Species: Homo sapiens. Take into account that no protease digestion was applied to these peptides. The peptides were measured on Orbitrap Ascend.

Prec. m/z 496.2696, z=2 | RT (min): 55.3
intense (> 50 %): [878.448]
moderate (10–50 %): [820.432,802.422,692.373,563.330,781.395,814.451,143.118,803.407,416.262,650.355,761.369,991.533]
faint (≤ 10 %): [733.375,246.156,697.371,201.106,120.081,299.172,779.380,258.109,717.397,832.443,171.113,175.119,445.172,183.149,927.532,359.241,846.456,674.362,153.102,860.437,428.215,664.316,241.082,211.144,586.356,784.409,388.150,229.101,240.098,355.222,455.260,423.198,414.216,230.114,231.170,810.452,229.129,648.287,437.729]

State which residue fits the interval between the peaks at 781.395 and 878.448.
Delta = 97.053; match: proline (P) (residue mass 97.053).

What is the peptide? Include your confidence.
IPMGKSM[Oxidation]LV (0.98)

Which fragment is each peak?
878.448 y8+ | 781.395 y7+ | 814.451 y8-CH4SO+ | 650.355 y6+ | 761.369 b7+ | 991.533 p+ | 733.375 a7+ | 697.371 b7-CH4SO+ | 717.397 y7-CH4SO+ | 183.149 a2+ | 860.437 y8-H2O+ | 211.144 b2+ | 586.356 y6-CH4SO+ | 414.216 int. PMGK | 231.170 y2+ | 810.452 b8-CH4SO+ | 648.287 int. PMGKSM[Oxidation] | 437.729 b8++
Probably mixed in: AVQEFGLAR (2+), giving 171.113 b2+ | 175.119 y1+ | 246.156 y2+ | 299.172 b3+ | 359.241 y3+ | 416.262 y4+ | 428.215 b4+ | 563.330 y5+ | 692.373 y6+ | 820.432 y7+